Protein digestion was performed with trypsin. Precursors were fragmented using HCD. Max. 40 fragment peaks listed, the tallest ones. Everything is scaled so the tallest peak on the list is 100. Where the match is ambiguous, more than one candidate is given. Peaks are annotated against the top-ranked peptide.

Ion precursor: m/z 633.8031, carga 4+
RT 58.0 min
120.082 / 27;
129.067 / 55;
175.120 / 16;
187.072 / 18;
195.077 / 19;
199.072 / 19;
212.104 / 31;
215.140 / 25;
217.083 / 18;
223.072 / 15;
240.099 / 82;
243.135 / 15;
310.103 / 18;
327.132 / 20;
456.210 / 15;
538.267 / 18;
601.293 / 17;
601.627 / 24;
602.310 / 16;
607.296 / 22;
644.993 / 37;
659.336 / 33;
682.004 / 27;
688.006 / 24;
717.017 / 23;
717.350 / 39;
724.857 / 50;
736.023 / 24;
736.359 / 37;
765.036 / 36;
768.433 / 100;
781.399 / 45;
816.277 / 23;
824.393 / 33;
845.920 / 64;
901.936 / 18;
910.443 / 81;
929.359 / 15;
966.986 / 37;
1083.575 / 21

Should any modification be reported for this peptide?
Yes, report cyclisation to pyroglutamate on the N-terminus.

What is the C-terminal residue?
That is arginine (R).

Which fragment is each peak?
  175.12 y1+
  538.27 y8++
  602.31 y9++
  659.34 y10++
  724.86 y11++
  781.40 y12++
  845.92 y13++
  910.44 y14++
  607.30 y14+++
  966.99 y15++
  644.99 y15+++
  688.01 y16+++
  717.02 y17+++
  736.02 y18+++
  765.04 y19+++
  240.10 b2+
  327.13 b3+
  901.94 y14-NH3++
  223.07 b2-NH3+
  310.10 b3-NH3+
  212.10 a2+
  199.07 SE-H2O internal
  215.14 EL-CO internal
  217.08 SE internal
  243.14 EL internal
  120.08 immonium F
  717.35 y17+++ 13C
  736.36 y18+++ 13C

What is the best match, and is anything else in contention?
* [Gln->pyro-Glu]-QQSGSELEELMNKFHSMNQRR (99%)